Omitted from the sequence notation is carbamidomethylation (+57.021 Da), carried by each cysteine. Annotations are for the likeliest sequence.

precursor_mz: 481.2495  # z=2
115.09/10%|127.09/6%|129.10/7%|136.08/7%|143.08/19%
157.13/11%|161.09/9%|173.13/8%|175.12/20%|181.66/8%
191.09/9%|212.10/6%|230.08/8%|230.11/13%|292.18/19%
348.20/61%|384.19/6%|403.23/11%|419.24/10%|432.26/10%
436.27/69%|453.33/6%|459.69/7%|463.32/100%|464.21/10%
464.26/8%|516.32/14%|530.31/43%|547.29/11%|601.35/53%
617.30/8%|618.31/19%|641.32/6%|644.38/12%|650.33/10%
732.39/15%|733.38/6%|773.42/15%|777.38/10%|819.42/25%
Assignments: y6 (601.35); y5 (530.31); y8 (819.42); y1 (175.12); b2 (143.08); y7 (732.39); b3 (230.11); a2 (115.09); b3-H2O (212.10)
Sequence: AASMAGAQVR, 99%
Elemental formula: C38H68N14O13S | Error: +3.5 ppm | Intensity explained: 29% | Bonds covered: 5 of 9 | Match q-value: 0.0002 | Protein: Conserved protein (Rv3256c, O05899) | Location: 26-35 | Taxon: Mycobacterium tuberculosis

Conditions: Sample: Mycobacterium tuberculosis H37Rv. Enzymatic digestion was performed using trypsin. Instrument: Orbitrap Eclipse.